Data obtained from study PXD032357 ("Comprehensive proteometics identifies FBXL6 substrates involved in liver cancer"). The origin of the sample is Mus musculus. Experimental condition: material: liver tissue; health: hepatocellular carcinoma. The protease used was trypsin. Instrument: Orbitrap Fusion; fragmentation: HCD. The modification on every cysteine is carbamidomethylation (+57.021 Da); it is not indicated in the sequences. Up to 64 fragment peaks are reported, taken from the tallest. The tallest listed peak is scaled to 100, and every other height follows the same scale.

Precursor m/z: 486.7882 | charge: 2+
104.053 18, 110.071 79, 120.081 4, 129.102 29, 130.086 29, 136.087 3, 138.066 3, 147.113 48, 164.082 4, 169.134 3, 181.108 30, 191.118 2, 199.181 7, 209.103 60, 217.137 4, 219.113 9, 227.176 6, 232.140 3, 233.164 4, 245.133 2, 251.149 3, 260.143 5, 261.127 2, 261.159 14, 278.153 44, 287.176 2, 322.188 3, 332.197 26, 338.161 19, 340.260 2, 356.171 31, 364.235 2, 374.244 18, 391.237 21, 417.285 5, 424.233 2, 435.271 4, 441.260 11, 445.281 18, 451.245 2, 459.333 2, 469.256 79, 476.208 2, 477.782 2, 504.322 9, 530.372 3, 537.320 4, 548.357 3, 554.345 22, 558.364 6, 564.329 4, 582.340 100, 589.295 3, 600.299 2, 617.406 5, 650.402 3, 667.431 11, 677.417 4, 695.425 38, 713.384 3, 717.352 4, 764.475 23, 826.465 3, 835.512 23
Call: HAFLILMK (firm)
Mods: none; Formula: C47H77N11O9S; Theoretical neutral mass: 971.5626 Da; Precursor mass error: -0.8 ppm; Intensity explained: 92%; Backbone bonds with an ion: 7 of 7; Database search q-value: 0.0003; Protein match: Cytochrome P450 2F2 (Cyp2f2, P33267); Location: 309-316
Matched peaks: y1 (147.113); y2 (278.153); y3 (391.237); y4 (504.322); y5 (617.406); y6 (764.475); y7 (835.512); b2 (209.103); b3 (356.171); b4 (469.256); b5 (582.340); b6 (695.425); b7 (826.465); y1-H2O (129.102); y1-NH3 (130.086); y2-H2O (260.143); y2-NH3 (261.127); b3-H2O (338.161); b4-H2O (451.245); b5-H2O (564.329); b6-H2O (677.417); a2 (181.108); a4 (441.260); a5 (554.345); a6 (667.431); p-H2O(2+) (477.782); int AF-CO (191.118); int LI-CO (199.181); int LM-CO (217.137); int AF (219.113); int LI (227.176); int FL-CO (233.164); int LM (245.133); int FL (261.159); int AFL (332.197); int LIL (340.260); int FLI (374.244); int AFLI (445.281); M immonium (104.053); H immonium (110.071); F immonium (120.081)